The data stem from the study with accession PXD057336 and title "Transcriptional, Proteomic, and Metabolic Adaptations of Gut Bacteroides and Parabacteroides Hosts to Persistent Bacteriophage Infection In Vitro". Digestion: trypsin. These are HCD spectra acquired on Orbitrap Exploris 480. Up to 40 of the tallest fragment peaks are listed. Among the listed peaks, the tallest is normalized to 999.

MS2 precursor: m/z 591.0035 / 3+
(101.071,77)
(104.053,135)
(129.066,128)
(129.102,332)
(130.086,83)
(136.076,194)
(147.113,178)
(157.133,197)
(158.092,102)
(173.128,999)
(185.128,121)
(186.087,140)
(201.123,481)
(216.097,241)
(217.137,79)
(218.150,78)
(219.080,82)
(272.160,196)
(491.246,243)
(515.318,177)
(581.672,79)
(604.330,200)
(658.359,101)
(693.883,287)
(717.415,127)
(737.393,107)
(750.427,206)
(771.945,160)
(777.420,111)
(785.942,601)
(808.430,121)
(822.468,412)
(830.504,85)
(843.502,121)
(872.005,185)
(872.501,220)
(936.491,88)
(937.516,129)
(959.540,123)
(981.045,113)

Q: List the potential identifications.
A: SLAIANNKELLISQEK, probability 0.99

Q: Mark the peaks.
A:
  101.07 immonium Q
  129.10 y1-H2O
  130.09 y1-NH3
  147.11 y1
  157.13 internal LA-CO
  158.09 internal AN-CO
  173.13 a2
  185.13 internal LA
  186.09 internal AN
  201.12 b2
  216.10 internal SQ
  272.16 b3
  491.25 y4
  604.33 y5
  658.36 y11++
  693.88 y12++
  717.42 y6
  750.43 y13++
  785.94 y14++
  830.50 y7
  959.54 y8

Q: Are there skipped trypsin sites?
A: The enzyme failed to cut after K8, giving a count of 1.